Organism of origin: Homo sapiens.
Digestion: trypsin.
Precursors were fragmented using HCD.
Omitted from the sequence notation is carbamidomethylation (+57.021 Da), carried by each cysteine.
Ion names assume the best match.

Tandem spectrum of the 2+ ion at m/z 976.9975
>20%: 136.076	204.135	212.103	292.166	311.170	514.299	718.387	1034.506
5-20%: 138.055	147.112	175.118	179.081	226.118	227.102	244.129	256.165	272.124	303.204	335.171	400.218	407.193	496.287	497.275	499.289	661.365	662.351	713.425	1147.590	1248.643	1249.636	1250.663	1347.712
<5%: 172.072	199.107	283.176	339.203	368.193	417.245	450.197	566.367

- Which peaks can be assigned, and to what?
  147.112,y1 +K
204.135,y2 +G
303.204,y3 +V
417.245,y4 +N
514.299,y5 +P
661.365,y6 +F
718.387,y7 +G
1034.506,y10 +GCV
1147.590,y11 +I
1248.643,y12 +T
1347.712,y13 +V
335.171,b2 +[Carbamyl]-YK
450.197,b3 +D
400.218,y4-NH3
497.275,y5-NH3
179.081,a1
212.103,internal-PN
244.129,internal-KD
256.165,internal-GVV
272.124,internal-DGV
311.170,internal-PNV
368.193,internal-PNVG
136.076,imm Y
1249.636,y12 M+1

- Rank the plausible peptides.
  [Carbamyl]-YKDGVVTIGCVGFPNVGK - very strong

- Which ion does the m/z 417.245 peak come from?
  m/z 417.245, ion y4, the last 4 residues (NVGK), charge 1+.

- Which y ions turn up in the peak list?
  y1, y2, y3, y4, y5, y6, y7, y10, y11, y12 and y13.

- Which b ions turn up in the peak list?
  b2 and b3.

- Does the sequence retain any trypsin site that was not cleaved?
  Cleavage did not occur after K2; the total is 1.